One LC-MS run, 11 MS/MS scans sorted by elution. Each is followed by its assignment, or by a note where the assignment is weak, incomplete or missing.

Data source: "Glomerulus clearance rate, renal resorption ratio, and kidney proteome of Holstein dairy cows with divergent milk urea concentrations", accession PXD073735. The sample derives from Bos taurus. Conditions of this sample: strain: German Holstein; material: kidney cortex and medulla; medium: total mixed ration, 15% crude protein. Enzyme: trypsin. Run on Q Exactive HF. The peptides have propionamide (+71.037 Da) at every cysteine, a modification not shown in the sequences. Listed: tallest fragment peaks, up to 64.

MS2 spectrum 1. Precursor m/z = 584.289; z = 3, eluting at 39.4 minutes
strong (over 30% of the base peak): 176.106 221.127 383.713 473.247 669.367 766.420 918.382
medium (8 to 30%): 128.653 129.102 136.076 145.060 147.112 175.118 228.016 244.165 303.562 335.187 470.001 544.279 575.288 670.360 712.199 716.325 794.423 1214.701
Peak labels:
y(1)	175.12
y(4)	473.25
y(6)	669.37
y(6)++	335.19
y(7)	766.42
y(7)++	383.71
b(2)	145.06
Plausible peptides:
1. SGNLLHDM[+15.9949]TPPVNPSR, 0.85
Protein: Calnexin (CANX, A7Z066) | Location: 260-275 | Organism: Bos taurus | Measured neutral mass: 1749.845 Da | Stretches of unproven order: S1-G2, N3-T9, P11-V12, N13-S15

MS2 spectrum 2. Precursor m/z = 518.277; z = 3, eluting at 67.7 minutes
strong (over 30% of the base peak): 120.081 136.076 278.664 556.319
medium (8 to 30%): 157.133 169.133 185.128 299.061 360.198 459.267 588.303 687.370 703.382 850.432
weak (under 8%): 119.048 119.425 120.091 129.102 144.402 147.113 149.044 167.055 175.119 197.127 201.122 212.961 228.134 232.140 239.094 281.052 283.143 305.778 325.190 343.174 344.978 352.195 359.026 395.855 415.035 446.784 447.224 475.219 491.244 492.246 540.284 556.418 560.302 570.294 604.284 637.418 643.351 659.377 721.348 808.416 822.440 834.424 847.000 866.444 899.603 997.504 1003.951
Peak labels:
y(1)	175.12
y(2)	232.14
y(3)	360.20
y(4)	459.27
y(5)	556.32
y(5)++	278.66
y(6)	703.38
y(6)++	352.20
y(7)	866.44
b(4)	475.22
b(5)	588.30
b(6)	687.37
b(7)	850.43
b(8)	997.50
y(3)-NH3	343.17
b(5)-H2O	570.29
a(4)	447.22
a(6)	659.38
a(7)	822.44
PV-CO internal	169.13
PV internal	197.13
VQ internal	228.13
immonium F	120.08
immonium Y	136.08
Plausible peptides:
1. P[+15.9949]PYTIVYFPVQGR, 0.35
2. PP[+15.9949]YTIVYFPVQGR, 0.35
Measured neutral mass: 1551.809 Da

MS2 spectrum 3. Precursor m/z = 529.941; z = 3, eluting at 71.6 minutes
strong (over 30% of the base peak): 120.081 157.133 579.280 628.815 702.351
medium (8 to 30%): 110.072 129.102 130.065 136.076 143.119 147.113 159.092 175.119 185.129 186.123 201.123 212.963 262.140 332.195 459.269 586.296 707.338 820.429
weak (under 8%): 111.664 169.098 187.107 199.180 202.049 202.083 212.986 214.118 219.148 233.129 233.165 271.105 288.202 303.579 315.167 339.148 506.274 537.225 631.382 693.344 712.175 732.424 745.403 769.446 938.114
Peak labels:
y(1)	175.12
y(4)	459.27
y(7)	820.43
y(10)++	579.28
y(11)++	628.82
y(12)++	702.35
b(2)	185.13
b(3)	332.20
b(6)	631.38
y(12)-H2O++	693.34
a(2)	157.13
VT internal	201.12
immonium F	120.08
immonium Y	136.08
Plausible peptides:
1. AIFVTVDTPYLGNR with a sodium ion in place of a proton (+21.982 Da) (unlocalised), 0.90
Protein: (S)-2-hydroxy-acid oxidase (HAO1, E1BC79) | Location: 154-167 | Organism: Bos taurus | Measured neutral mass: 1586.801 Da

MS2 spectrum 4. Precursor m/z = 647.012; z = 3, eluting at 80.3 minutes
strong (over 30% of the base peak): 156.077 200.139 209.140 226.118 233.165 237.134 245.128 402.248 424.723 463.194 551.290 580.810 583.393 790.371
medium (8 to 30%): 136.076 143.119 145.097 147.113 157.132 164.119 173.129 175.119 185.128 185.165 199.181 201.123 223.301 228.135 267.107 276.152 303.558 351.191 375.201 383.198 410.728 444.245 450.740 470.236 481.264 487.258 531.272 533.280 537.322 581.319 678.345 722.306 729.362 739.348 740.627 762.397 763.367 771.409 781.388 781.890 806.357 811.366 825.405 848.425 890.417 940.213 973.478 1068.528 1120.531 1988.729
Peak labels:
y(1)	156.08
y(4)	383.20
y(6)	551.29
y(6)++	276.15
y(15)++	771.41
b(7)	848.43
b(7)++	424.72
b(8)++	481.26
b(10)++	580.81
y(15)-H2O++	762.40
a(2)	233.17
AVG internal	228.14
Plausible peptides:
1. IFHEALHLAQVEPAVGAH, 0.85
Protein: Haloacid dehalogenase-like hydrolase domain-containing protein 3 (HDHD3, Q5E9D6) | Location: 172-189 | Organism: Bos taurus | Measured neutral mass: 1938.014 Da | Stretches of unproven order: I1-H3, E4-H7, A9-Q10, V11-E12, P13-A14, V15-A17

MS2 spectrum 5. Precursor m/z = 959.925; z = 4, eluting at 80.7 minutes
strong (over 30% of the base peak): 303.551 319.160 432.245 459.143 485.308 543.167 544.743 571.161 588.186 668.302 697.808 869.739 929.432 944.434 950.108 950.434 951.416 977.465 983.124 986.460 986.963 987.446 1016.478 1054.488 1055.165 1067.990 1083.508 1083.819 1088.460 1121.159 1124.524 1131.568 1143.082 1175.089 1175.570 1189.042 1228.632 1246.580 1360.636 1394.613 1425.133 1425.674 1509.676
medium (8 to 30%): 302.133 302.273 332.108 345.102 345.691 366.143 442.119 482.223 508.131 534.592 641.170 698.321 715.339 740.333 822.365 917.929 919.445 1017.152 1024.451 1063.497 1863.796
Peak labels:
y(3)	319.16
y(4)	432.25
y(7)	822.37
y(8)	951.42
y(9)	1088.46
y(9)++	544.74
y(16)++	917.93
y(17)++	986.46
y(18)++	1067.99
y(19)++	1124.52
y(20)++	1189.04
y(21)++	1246.58
y(23)++	1360.64
y(24)++	1425.13
y(24)+++	950.43
y(26)+++	1016.48
y(28)+++	1083.82
b(3)	345.10
b(4)	459.14
b(5)	588.19
y(3)-NH3	302.13
y(17)-H2O++	977.47
b(4)-NH3	442.12
b(5)-NH3	571.16
ESD internal	332.11
y(17)++ iso1	986.96
Plausible peptides:
1. DDNNESDVVEN[+0.9840]LDEIYHTGTFVQIHEM[+15.9949]QDLGDK, 0.70
2. DDNNESDVVENLDEIYHTGTFVQIHEM[+15.9949]QDLGDK as its M+1 isotope, 0.20
Protein: Lon protease homolog, mitochondrial (LONP1, Q59HJ6) | Location: 172-204 | Organism: Bos taurus | Measured neutral mass: 3835.671 Da

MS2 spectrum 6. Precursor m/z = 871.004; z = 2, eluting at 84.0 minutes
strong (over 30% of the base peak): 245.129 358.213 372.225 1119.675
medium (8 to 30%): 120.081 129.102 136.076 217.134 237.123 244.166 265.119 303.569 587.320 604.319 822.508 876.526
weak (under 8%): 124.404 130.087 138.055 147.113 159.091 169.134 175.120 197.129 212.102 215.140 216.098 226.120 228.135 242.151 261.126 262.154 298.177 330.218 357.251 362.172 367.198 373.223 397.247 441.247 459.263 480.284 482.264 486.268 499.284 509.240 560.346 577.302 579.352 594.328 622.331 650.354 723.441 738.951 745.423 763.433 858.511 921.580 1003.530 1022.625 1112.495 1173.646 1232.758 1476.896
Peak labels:
y(1)	147.11
y(2)	244.17
y(3)	357.25
y(7)	723.44
y(8)	822.51
y(9)	921.58
y(10)	1022.63
y(11)	1119.68
y(11)++	560.35
y(12)	1232.76
y(14)	1476.90
y(14)++	738.95
b(2)	265.12
b(3)	362.17
b(4)	509.24
b(5)	622.33
y(1)-H2O	129.10
y(1)-NH3	130.09
b(5)-H2O	604.32
a(2)	237.12
a(5)	594.33
PTV internal	298.18
PFL internal	358.21
D[-18.0106]GVL internal	367.20
PTVV internal	397.25
FLPT internal	459.26
immonium F	120.08
immonium Y	136.08
Plausible peptides:
1. TYPFLPTVVD[-18.0106]GVLLPK, 0.85
Measured neutral mass: 1739.993 Da | Stretches of unproven order: T1-Y2, D10-L13

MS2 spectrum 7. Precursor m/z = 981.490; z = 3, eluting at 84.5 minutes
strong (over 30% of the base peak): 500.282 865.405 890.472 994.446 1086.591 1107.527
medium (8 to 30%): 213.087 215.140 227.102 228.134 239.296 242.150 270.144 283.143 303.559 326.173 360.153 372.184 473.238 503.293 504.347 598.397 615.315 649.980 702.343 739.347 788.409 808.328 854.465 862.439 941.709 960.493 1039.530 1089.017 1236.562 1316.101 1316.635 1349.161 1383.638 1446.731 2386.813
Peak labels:
y(5)	500.28
y(6)	615.32
y(7)	702.34
y(8)	865.41
y(9)	994.45
y(10)	1107.53
y(11)	1236.56
y(12)	1383.64
b(2)	215.14
b(9)	890.47
b(11)	1086.59
PD internal	213.09
PDF internal	360.15
PDFL internal	473.24
Plausible peptides:
1. LTGTPHSPVPVPDFLFEIEYSDPANAK as its M+1 isotope, 0.90
Protein: Poly [ADP-ribose] polymerase (PARP16, A0A3Q1M0E5) | Location: 175-201 | Organism: Bos taurus | Measured neutral mass: 2941.448 Da (M+1 peak) | Stretches of unproven order: L1-T2, G3-V9, P10-V11, P12-L15, P23-K27

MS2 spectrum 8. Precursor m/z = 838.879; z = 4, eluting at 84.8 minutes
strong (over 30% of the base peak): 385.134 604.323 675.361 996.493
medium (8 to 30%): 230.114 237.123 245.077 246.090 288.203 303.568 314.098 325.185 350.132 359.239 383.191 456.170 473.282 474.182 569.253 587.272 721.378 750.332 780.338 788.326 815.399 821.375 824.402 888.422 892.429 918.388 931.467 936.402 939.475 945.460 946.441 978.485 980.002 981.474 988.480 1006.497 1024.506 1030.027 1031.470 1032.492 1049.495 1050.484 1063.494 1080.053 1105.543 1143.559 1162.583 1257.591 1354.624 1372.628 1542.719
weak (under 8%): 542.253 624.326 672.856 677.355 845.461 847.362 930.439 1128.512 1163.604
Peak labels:
y(2)	288.20
y(3)	359.24
y(4)	473.28
y(5)	604.32
y(6)	675.36
y(8)	939.48
y(9)	996.49
y(10)	1143.56
y(11)	1257.59
y(12)	1372.63
y(14)	1542.72
b(2)	245.08
b(5)	474.18
b(6)	587.27
b(7)	750.33
b(9)	936.40
b(10)	1049.50
y(9)-H2O	978.49
y(12)-H2O	1354.62
b(3)-H2O	314.10
b(4)-H2O	385.13
b(5)-H2O	456.17
b(6)-H2O	569.25
b(9)-H2O	918.39
b(10)-H2O	1031.47
SAA internal	230.11
MN internal	246.09
YDA internal	350.13
Plausible peptides:
1. EDSAALYDAIMNAGQEEGIDNFGTYAMNALR as its M+2 isotope, 0.85
2. EDSAALYDAIMN[+0.9840]AGQEEGIDNFGTYAMNALR as its M+1 isotope, 0.10
Protein: Dimethylglycine dehydrogenase (DMGDH, F1MDJ6) | Location: 689-719 | Organism: Bos taurus | Measured neutral mass: 3351.487 Da (M+2 peak) | Stretches of unproven order: E1-D2, S3-A5, D8-A9, M11-E17, G18-I19, T24-Y25, L30-R31

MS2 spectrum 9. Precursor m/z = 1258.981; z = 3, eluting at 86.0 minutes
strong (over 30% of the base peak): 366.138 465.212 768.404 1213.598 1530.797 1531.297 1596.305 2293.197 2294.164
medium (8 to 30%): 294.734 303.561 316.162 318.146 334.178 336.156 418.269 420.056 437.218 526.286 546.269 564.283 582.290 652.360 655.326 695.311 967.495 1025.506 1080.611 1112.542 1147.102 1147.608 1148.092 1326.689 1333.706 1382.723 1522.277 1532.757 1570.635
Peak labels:
y(4)	418.27
y(6)	652.36
y(10)	1025.51
y(11)	1112.54
y(12)	1213.60
y(13)	1326.69
y(22)	2293.20
y(22)++	1147.10
y(29)++	1530.80
y(30)++	1596.31
b(3)	336.16
b(5)	582.29
b(17)++	967.50
y(13)-NH3++	655.33
y(29)-NH3++	1522.28
b(3)-H2O	318.15
b(4)-H2O	465.21
b(5)-H2O	564.28
b(6)-H2O	695.31
PSLVE internal	526.29
y(22)++ iso1	1147.61
y(29)++ iso1	1531.30
Plausible peptides:
1. TFSFVMPSLVEEIPLDKDDLGLITSSQSAAYAISK as its M+2 isotope, 0.90
Protein: Solute carrier family 37 member 4 (SLC37A4, A0A3Q1LIP1) | Location: 30-64 | Organism: Bos taurus | Measured neutral mass: 3773.921 Da (M+2 peak) | Stretches of unproven order: T1-S3, F4-V5, P7-I13, P14-K17, D18-L22, S26-A29, A30-Y31, A32-K35

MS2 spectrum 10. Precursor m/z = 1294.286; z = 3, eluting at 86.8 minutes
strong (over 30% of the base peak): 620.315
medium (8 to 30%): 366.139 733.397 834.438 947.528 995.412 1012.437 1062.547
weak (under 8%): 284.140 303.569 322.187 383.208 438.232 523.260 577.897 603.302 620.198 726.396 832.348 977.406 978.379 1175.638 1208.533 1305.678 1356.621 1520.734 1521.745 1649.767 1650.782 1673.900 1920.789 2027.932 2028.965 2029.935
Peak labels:
y(2)	322.19
y(4)	523.26
y(5)	620.32
y(6)	733.40
y(7)	834.44
y(8)	947.53
y(9)	1062.55
y(10)	1175.64
y(13)	1520.73
y(17)	2028.97
b(8)	1012.44
b(7)-NH3	832.35
b(8)-NH3	995.41
PW internal	284.14
PWV internal	383.21
PVFPWV internal	726.40
y(13) iso1	1521.75
Plausible peptides:
1. TYNDLNQYPVFPWVITN[+0.9840]YESEELDLTLPSNFR as its M+2 isotope, 0.40
2. TYNDLN[+0.9840]QYPVFPWVITNYESEELDLTLPSNFR as its M+2 isotope, 0.20
3. TYN[+0.9840]DLNQYPVFPWVITNYESEELDLTLPSNFR as its M+2 isotope, 0.10
4. TYNDLNQYPVFPWVITNYESEELDLTLPSNFR as its M+3 isotope, 0.10
Protein: Lipopolysaccharide-responsive and beige-like anchor protein (LRBA, A0A3Q1MGD3) | Location: 2225-2256 | Organism: Bos taurus | Measured neutral mass: 3879.836 Da (M+2 peak)

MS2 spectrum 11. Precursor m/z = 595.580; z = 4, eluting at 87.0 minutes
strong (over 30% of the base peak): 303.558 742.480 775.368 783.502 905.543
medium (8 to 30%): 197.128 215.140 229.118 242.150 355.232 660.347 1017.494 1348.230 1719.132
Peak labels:
y(6)	742.48
y(7)	905.54
b(5)	660.35
b(6)	775.37
b(8)	1017.49
LT-H2O internal	197.13
LT internal	215.14
DL internal	229.12
QI internal	242.15
IQL internal	355.23
Plausible peptides:
1. FRLENDLEELTLYQIQLLK as its M+1 isotope, 0.90
Protein: Bifunctional coenzyme A synthase (COASY, E1BEL9) | Location: 300-318 | Organism: Bos taurus | Measured neutral mass: 2378.291 Da (M+1 peak) | Stretches of unproven order: F1-N5, L7-E8, E9-L12, Q14-K19